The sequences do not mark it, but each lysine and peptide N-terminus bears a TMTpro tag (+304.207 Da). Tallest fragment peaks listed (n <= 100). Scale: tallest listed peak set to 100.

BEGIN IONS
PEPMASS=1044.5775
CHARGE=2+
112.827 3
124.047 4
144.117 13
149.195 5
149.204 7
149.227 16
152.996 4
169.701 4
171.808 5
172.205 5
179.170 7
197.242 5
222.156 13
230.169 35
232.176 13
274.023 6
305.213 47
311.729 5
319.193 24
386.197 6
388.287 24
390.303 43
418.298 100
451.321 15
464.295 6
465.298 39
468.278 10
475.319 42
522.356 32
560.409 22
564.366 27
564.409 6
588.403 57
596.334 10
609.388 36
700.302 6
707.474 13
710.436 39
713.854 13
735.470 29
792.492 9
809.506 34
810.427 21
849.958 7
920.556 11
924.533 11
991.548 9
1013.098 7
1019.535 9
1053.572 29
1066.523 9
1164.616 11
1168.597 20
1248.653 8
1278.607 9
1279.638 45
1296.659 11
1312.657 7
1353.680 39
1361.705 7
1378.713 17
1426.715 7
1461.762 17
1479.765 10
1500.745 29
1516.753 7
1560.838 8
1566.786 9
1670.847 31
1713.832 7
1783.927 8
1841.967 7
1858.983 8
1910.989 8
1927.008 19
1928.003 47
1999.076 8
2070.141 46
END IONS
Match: IGIFGQDEDVTSKA
How sure: 99%
Monoisotopic mass: 2087.1396 Da; Precursor neutral mass: 2087.140 Da; Termini: one end was not made by the enzyme; Order taken from the database: K13-A14
Labelled peaks: {"tag ion": 305.21, "a1": 390.30, "b1": 418.30, "b2": 475.32, "y2": 522.36, "a3": 560.41, "b3": 588.40, "y3": 609.39, "a4": 707.47, "y4": 710.44, "b4": 735.47, "b5": 792.49, "y5": 809.51, "b6": 920.56, "y6": 924.53, "y7": 1053.57, "b8": 1164.62, "y8": 1168.60, "b9": 1279.64, "y9": 1296.66, "y10": 1353.68, "b10": 1378.71, "b11-H2O": 1461.76, "b11": 1479.77, "y11": 1500.75, "b12": 1566.79, "y13": 1670.85}

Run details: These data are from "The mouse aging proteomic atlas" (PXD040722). Organism(s): Mus musculus. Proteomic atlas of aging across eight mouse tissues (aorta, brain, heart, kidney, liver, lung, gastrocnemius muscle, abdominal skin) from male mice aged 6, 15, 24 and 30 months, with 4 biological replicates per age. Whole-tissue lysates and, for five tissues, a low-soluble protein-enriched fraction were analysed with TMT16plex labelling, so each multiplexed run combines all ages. Protein digestion was performed with trypsin. Data were collected on Orbitrap Fusion Lumos.